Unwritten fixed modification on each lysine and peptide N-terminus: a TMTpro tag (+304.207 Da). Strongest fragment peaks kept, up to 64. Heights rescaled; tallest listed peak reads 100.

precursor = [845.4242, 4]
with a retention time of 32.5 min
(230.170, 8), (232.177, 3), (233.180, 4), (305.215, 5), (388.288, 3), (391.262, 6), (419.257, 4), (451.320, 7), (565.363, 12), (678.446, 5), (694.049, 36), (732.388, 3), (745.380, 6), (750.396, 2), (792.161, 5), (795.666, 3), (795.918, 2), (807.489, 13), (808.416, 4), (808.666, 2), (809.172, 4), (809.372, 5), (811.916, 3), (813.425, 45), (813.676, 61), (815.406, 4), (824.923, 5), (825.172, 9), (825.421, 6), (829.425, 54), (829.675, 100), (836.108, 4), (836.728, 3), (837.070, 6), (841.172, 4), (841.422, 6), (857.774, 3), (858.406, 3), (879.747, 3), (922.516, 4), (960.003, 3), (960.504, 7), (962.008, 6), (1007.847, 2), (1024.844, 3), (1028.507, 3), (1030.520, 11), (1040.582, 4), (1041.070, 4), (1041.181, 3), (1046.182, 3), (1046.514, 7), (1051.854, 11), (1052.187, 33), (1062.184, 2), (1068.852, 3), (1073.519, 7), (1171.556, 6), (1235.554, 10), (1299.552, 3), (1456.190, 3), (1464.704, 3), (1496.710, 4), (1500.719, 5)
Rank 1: NM[+15.9949]QDM[+15.9949]VEDYRNKYEDEINK (confidence 99%)
Chemical formula: C125[13C]21H231N31[15N]6O49S2; Monoisotopic mass: 3377.6689 Da; Intensity explained: 46%; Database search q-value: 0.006; Neutral mass: 3377.668 Da; Order taken from the database: M2-D4, M5-E7, Y9-E14
Ion assignments:
829.675  precursor-CH4SO^4+ isotope
829.425  precursor-CH4SO^4+
694.049  y11^3+
807.489  y4
565.363  y2
1235.554  b8-CH4SO
451.320  y1
745.380  b4-CH4SO
841.422  precursor-NH3^4+ isotope
391.262  a1
305.215  cleaved tag
809.372  b4
678.446  y3
419.257  b1
841.172  precursor-NH3^4+
922.516  y5
1299.552  b8
732.388  y12^3+

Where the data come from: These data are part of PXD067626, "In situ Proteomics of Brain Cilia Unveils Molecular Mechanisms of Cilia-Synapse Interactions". Sample source (organism): Mus musculus. Enzymatic digestion was performed using trypsin. The spectra were recorded with HCD fragmentation.